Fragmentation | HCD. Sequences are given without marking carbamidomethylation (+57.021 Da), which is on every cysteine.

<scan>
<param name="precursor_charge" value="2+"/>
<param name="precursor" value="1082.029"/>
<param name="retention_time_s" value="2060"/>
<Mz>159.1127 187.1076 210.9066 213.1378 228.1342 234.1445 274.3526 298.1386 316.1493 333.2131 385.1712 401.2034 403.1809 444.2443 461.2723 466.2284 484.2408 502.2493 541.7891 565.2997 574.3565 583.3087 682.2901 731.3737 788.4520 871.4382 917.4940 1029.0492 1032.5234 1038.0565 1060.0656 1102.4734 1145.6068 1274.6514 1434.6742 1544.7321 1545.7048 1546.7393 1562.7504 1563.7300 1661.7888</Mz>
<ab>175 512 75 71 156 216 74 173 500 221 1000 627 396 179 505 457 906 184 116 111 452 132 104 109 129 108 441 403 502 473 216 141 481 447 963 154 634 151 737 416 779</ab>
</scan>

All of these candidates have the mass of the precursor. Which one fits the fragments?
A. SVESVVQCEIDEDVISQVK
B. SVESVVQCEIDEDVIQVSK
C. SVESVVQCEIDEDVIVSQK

SVESVVQCEIDEDVIQVSK, option B.

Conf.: high, 99%
Marked peaks: y2 +SK at 234.1445; y3 +V at 333.2131; y4 +Q at 461.2723; y5 +I at 574.3565; y7 +DV at 788.4520; y8 +E at 917.4940; y9 +D at 1032.5234; y10 +I at 1145.6068; y11 +E at 1274.6514; y12 +C at 1434.6742; y13 +Q at 1562.7504; y14 +V at 1661.7888; b2 +SV at 187.1076; b3 +E at 316.1493; b4 +S at 403.1809; b5 +V at 502.2493; y4-NH3 at 444.2443; y13-H2O at 1544.7321; y13-NH3 at 1545.7048; b3-H2O at 298.1386; b4-H2O at 385.1712; b5-H2O at 484.2408; b6-H2O at 583.3087; a2 at 159.1127; int VQ at 228.1342